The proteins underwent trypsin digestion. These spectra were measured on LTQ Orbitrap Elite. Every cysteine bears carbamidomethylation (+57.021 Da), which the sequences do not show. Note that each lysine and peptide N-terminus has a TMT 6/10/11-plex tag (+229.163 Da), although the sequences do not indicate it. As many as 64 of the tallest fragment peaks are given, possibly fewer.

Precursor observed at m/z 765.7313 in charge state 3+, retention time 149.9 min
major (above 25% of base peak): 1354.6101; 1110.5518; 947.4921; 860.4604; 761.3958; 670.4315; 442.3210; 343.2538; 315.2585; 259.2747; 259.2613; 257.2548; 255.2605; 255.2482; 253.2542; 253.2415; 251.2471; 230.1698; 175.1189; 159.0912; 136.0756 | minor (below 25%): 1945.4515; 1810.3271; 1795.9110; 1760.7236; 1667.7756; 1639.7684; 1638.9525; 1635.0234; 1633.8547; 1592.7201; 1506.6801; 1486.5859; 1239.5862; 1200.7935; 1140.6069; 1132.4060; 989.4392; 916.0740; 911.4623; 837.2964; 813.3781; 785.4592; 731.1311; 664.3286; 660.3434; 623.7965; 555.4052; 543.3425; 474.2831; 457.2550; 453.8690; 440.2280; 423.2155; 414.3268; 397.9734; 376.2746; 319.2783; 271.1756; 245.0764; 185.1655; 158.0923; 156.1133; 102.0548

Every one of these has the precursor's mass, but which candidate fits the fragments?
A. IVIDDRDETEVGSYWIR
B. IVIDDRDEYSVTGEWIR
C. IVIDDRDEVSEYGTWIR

B
The number of matched b and y ions is 12 for A, 16 for B and 12 for C.

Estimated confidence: near certain, 99%
Fragment ions: {"immonium E": 102.05, "immonium Y": 136.08, "y1-NH3": 158.09, "immonium W": 159.09, "y1": 175.12, "tag ion": 230.17, "int(DE)": 245.08, "y2-NH3": 271.18, "a1": 315.26, "b1": 343.25, "a2": 414.33, "b2": 442.32, "y3-NH3": 457.26, "y3": 474.28, "b3": 555.41, "y5": 660.34, "b4": 670.43, "y6": 761.40, "b5": 785.46, "y13++": 813.38, "y7": 860.46, "b14++": 911.46, "y8": 947.49, "y9": 1110.55, "y10": 1239.59, "y11": 1354.61}